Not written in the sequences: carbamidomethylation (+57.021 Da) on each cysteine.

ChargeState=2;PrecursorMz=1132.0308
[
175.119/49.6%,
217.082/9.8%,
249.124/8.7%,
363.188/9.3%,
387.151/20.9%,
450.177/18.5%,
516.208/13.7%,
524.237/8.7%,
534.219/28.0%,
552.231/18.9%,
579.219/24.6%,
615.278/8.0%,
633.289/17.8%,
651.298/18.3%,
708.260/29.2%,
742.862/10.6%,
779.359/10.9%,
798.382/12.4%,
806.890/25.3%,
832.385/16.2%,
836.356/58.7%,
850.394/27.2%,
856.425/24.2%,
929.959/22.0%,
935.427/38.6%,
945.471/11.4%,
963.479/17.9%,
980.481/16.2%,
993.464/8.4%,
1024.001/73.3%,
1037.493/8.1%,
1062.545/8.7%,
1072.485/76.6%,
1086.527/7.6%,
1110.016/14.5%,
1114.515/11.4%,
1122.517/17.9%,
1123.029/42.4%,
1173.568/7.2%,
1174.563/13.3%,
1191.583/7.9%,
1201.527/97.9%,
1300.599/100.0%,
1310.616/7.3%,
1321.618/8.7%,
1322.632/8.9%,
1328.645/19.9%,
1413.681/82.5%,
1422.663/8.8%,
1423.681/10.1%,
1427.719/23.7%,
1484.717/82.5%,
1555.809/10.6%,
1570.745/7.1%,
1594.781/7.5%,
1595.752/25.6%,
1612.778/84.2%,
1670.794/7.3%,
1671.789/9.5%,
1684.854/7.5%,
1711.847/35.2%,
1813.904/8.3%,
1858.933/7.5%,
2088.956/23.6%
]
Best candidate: TN(deam)STFVQALVEHVKEECDR
ID confidence: confident, 99%
Other candidates: n/a
Theoretical neutral mass: 2262.0587 Da
Explained intensity: 88%
Protein: Prosaposin (PSAP, P07602)
Peaks accounted for: y1 at 175.12 | y3 at 450.18 | y4 at 579.22 | y5 at 708.26 | y6 at 836.36 | y7 at 935.43 | y8 at 1072.49 | y9 at 1201.53 | y10 at 1300.60 | y11 at 1413.68 | y12 at 1484.72 | y12++ at 742.86 | y13 at 1612.78 | y13++ at 806.89 | y14 at 1711.85 | y14++ at 856.43 | y15++ at 929.96 | y16++ at 980.48 | y17++ at 1024.00 | b2 at 217.08 | b5 at 552.23 | b6 at 651.30 | b7 at 779.36 | b8 at 850.39 | b9 at 963.48 | b10 at 1062.55 | b11 at 1191.58 | b12 at 1328.65 | b13 at 1427.72 | b14 at 1555.81 | b15 at 1684.85 | b16 at 1813.90 | b18 at 2088.96 | y13-NH3 at 1595.75 | y13-NH3++ at 798.38 | b4-H2O at 387.15 | b5-H2O at 534.22 | b6-H2O at 633.29 | b8-H2O at 832.39 | b9-H2O at 945.47 | b11-NH3 at 1174.56 | a5 at 524.24 | prec-H2O++ at 1123.03 | TF internal at 249.12

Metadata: Organism: Homo sapiens. The sample: material: lung tissue; clinical group: lung adenocarcinoma tumor; method: nanoLC-MS/MS, Q Exactive Plus, data-dependent, label-free. The digesting enzyme was trypsin. Ions fragmented via HCD.